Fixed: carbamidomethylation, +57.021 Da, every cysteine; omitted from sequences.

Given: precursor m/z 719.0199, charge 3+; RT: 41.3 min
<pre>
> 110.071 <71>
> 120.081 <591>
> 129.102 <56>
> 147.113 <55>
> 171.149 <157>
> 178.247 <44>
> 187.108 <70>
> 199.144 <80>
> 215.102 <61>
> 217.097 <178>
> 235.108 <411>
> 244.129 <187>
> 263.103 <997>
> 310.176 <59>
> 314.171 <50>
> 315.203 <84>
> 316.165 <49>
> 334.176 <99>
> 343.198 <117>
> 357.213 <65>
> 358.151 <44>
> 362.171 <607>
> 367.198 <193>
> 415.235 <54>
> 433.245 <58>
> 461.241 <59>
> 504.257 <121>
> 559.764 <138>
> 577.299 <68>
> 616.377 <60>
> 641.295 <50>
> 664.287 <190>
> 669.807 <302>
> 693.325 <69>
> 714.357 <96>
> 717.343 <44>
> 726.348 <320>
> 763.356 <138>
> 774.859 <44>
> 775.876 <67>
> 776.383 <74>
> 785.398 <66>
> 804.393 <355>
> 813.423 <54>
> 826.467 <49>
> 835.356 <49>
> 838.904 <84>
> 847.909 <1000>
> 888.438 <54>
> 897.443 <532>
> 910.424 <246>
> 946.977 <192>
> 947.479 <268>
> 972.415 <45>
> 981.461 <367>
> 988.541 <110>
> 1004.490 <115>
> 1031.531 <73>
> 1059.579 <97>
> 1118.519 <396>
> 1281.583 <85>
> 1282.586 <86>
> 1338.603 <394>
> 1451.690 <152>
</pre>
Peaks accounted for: y1 +K 147.113 | y2 +Y 310.176 | y3 +G 367.198 | y4 +H 504.257 | y5 +C 664.287 | y6 +V 763.356 | y7 +F 910.424 | y8 +A 981.461 | y9 +H 1118.519 | y9^2 559.764 | y10 +Y 1281.583 | y10^2 641.295 | y11 +G 1338.603 | y11^2 669.807 | y12 +I 1451.690 | y12^2 726.348 | y13^2 +V 775.876 | y14^2 +G 804.393 | y15^2 +S 847.909 | y16^2 +V 897.443 | y17^2 +V 946.977 | y18^2 +D 1004.490 | b2 +FD 263.103 | b3 +V 362.171 | b4 +V 461.241 | y1-18 129.102 | y15-18^2 838.904 | y16-18^2 888.438 | a2 235.108 | a3 334.176 | a4 433.245 | internal VV-28 171.149 | internal VS 187.108 | internal VV 199.144 | internal DV 215.102 | internal VSG 244.129 | internal DVV 314.171 | internal VVSG 343.198 | internal SGVI 357.213 | internal GYH 358.151 | Imm-H 110.071 | Imm-F 120.081 | y13^2+i 776.383 | y17^2+i 947.479 | y10+i 1282.586
Call: FDVVSGVIGYHAFVCHGYK [firm, 99%]
Modified residues: only the fixed ones | Elemental formula: C101H143N25O26S | Precursor error: +1.0 ppm | Intensity explained: 88% | Order taken from the database: none

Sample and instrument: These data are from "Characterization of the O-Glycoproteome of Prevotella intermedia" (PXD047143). Biological source: Prevotella intermedia ATCC 25611 = DSM 20706. Recorded for this sample: strain: ATCC 25611. The peptides result from digestion with trypsin. Measured on Orbitrap Fusion Lumos.